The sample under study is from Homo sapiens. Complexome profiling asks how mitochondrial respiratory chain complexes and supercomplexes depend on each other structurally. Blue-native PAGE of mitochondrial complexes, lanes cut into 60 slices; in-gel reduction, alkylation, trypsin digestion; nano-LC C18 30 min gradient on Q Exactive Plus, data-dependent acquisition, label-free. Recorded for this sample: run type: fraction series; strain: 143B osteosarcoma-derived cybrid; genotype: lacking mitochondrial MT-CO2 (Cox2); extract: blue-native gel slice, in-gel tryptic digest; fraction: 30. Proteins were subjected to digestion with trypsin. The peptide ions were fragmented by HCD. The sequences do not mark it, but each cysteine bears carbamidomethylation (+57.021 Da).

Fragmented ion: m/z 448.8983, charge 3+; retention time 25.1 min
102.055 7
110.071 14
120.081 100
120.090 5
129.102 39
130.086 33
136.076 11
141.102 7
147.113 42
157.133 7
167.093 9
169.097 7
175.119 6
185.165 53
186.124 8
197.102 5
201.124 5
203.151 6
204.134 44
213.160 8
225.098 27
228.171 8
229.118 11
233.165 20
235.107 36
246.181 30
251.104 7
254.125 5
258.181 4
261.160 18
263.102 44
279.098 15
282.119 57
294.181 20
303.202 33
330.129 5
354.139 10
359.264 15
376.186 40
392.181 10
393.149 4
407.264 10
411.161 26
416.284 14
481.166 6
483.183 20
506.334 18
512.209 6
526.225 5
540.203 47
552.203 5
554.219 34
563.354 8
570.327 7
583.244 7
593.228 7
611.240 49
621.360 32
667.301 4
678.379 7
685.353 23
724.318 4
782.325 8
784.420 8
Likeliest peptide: EEHSLQDVIFK
Confidence: almost certain, 98%
Other contenders: -
Bonds covered: 6 of 10; Precursor neutral mass: 1343.673 Da; Residues whose order the peaks leave open: E1-S4, L5-Q6
Peak identities: 102.055 is a1; 110.071 is H immonium; 120.081 is F immonium; 129.102 is y1-H2O; 130.086 is y1-NH3; 147.113 is y1; 204.134 is y3 2+; 294.181 is y2; 354.139 is int EHS; 407.264 is y3; 483.183 is b4; 506.334 is y4; 621.360 is y5